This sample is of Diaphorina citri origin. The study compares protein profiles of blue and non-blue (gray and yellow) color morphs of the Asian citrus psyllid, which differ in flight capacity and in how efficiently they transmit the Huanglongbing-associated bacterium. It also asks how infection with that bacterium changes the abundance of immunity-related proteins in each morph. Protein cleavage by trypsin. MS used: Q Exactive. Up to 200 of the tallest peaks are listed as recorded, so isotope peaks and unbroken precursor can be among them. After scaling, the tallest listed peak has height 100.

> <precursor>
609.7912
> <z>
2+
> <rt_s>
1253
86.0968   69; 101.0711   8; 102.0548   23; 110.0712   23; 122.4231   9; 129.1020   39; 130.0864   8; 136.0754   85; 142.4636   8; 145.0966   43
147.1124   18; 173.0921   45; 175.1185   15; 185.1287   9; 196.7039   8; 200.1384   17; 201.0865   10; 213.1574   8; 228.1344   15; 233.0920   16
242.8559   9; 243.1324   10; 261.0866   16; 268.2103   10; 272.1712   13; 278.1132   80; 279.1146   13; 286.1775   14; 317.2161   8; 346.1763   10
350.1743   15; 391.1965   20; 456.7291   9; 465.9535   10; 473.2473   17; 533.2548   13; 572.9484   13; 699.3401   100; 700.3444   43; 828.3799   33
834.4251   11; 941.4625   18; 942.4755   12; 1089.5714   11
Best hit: YNIEPESNPR
Posterior probability: 99%
Next best: -
Modified residues: none
Elemental formula: C52H79N15O19
Calculated mass: 1217.5677 Da
Precursor mass error: +0.1 ppm
Matched intensity: 61%
Cleavages seen: 6 of 9
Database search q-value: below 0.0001
Protein: Heat shock 70 kDa protein 4 (LOC103510885, A0A3Q0IWK1)
Position in protein: 253-262
Neutral mass: 1217.568 Da
Annotation: 86.10 Imm-L/I, 102.05 Imm-E, 136.08 Imm-Y, 175.12 y1, 200.14 int NI-CO, 228.13 int NI, 243.13 int IE, 261.09 b2-NH3, 272.17 y2, 278.11 b2, 279.11 b2 isotope, 350.17 y6^2, 391.20 b3, 473.25 y4, 699.34 y6, 700.34 y6 isotope, 828.38 y7, 941.46 y8